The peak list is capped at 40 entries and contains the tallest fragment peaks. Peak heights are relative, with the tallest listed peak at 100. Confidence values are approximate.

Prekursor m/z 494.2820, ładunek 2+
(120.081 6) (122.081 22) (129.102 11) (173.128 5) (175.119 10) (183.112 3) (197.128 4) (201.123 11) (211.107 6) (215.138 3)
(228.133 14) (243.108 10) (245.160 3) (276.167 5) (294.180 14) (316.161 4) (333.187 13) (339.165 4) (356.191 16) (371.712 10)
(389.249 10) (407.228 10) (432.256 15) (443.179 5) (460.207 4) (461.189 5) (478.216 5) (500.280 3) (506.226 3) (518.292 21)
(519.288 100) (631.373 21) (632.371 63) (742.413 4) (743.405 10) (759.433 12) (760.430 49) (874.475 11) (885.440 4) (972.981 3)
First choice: LNQLSVTGR
Confidence in the match: 0.99
Monoisotopic mass: 986.5509 Da | Precursor mass error: -1.5 ppm | Matched intensity: 67% | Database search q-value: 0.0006 | Measured neutral mass: 986.549 Da
Assignments: 173.128 (internal LS-CO), 175.119 (y1+), 183.112 (internal LS-H2O), 201.123 (internal LS), 211.107 (b2-NH3+), 228.133 (b2+), 243.108 (internal NQ), 316.161 (y3-NH3+), 333.187 (y3+), 339.165 (b3-NH3+), 356.191 (b3+), 371.712 (y7-H2O++), 432.256 (y4+), 519.288 (y5+), 632.371 (y6+), 742.413 (y7-H2O+), 743.405 (y7-NH3+), 760.430 (y7+), 874.475 (y8+)

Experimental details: The sample was obtained from Spironucleus salmonicida. Sample conditions: extract: native anti-HA co-immunoprecipitation eluate. Digestion of the proteins employed trypsin. The spectra were recorded on Orbitrap Fusion Lumos.